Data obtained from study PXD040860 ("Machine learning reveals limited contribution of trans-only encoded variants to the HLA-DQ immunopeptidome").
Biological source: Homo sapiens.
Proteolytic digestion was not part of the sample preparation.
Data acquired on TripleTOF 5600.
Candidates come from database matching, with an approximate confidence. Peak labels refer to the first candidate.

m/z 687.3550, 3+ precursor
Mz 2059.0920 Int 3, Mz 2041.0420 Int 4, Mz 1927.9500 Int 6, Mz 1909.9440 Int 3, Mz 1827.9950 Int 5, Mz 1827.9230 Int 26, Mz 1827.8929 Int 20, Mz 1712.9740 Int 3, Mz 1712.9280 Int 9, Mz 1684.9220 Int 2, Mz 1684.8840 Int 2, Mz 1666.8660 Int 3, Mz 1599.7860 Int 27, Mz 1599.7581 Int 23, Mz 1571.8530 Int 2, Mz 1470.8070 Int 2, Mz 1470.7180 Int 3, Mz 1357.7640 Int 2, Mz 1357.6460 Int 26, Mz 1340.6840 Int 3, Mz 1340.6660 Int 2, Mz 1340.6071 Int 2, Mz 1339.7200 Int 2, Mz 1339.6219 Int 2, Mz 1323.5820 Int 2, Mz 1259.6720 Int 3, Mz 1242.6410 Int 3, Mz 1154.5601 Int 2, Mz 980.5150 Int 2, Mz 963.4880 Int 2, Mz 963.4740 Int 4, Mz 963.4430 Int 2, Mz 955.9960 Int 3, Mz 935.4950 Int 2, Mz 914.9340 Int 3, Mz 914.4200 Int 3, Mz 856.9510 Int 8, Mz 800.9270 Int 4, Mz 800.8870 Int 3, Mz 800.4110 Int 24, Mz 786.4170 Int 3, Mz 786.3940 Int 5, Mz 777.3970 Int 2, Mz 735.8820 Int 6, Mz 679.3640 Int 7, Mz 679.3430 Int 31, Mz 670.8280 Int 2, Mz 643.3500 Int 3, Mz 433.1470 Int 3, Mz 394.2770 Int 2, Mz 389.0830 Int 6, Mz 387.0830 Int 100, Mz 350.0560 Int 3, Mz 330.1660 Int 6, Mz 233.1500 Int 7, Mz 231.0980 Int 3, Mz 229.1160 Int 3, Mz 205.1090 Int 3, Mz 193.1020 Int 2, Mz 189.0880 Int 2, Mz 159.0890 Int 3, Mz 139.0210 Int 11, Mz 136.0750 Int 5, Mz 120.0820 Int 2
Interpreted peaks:
y(2) +TL: 233.1500
b(8): 980.5150
b(10) +VY: 1242.6410
b(11) +D: 1357.6460
b(11)(2+): 679.3430
b(12) +I: 1470.7180
b(12)(2+): 735.8820
b(13) +E: 1599.7860
b(13)(2+): 800.4110
b(14) +I: 1712.9280
b(14)(2+): 856.9510
b(15) +D: 1827.8929
b(15)(2+): 914.4200
y(3)-18: 330.1660
b(6)-17: 777.3970
b(8)-17: 963.4740
b(11)-18: 1339.6219
b(11)-17: 1340.6660
b(11)-17(2+): 670.8280
b(16)-18(2+): 955.9960
a(14): 1684.8840
internal EV: 229.1160
Imm-Y: 136.0750
Imm-W: 159.0890
b(15)(2+) M+1: 914.9340
b(11)-18 M+1: 1340.6071
What it could be:
- WPRRPTGEVYDIEIDTL 0.90
PTMs: none
Elemental formula: C93H142N24O29
Monoisotopic mass: 2059.0375 Da
Error: +2.8 ppm
Explained intensity: 44%
Cleavages seen: 7 of 16
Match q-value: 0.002
Protein match: Alpha-2-HS-glycoprotein (AHSG, P12763)
Organism: Bos taurus
Order not fixed by the main ion series: W1-E8, V9-Y10, T16-L17